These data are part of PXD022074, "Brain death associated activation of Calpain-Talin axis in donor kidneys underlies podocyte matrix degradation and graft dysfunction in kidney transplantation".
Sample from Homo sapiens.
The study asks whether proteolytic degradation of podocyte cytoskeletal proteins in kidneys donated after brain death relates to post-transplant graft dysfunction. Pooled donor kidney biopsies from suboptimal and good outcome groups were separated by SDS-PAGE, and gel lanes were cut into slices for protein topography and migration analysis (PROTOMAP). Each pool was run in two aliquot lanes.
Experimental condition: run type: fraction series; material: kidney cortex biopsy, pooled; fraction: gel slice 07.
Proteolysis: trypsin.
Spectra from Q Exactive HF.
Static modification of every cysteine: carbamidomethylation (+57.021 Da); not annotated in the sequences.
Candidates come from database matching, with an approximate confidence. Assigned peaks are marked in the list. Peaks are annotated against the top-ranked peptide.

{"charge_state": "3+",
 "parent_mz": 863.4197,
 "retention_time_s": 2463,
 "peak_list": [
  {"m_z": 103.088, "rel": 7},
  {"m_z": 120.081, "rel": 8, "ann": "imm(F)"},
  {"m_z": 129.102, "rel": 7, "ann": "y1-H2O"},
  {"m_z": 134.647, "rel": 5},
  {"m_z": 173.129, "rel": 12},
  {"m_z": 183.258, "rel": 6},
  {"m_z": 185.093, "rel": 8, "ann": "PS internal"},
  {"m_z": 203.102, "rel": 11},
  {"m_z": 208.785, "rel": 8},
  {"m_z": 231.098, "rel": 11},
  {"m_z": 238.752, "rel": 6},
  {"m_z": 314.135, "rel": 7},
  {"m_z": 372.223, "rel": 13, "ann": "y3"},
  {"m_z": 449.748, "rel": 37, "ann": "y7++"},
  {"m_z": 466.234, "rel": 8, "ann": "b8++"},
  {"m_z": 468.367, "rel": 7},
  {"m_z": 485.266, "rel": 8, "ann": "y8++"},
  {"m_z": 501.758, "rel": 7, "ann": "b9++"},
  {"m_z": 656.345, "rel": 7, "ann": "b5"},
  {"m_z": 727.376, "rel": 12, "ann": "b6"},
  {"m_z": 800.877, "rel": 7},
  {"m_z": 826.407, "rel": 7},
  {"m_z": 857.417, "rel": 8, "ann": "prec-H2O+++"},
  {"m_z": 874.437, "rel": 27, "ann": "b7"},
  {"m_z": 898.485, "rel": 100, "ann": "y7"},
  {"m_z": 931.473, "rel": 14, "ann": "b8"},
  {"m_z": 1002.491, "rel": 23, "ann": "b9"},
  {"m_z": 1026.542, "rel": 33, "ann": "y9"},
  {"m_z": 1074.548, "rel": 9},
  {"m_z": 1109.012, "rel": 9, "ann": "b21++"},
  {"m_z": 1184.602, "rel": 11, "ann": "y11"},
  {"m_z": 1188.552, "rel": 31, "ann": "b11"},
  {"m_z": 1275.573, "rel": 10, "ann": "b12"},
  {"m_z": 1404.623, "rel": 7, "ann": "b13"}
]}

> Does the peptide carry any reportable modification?
No, nothing to report.

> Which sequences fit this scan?
RLEQEAFGAADSEGTGAPSWRPQK
Certainty: 0.99

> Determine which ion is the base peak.
m/z 898.485 corresponds to y7, i.e. the last 7 residues (PSWRPQK), charge 1+.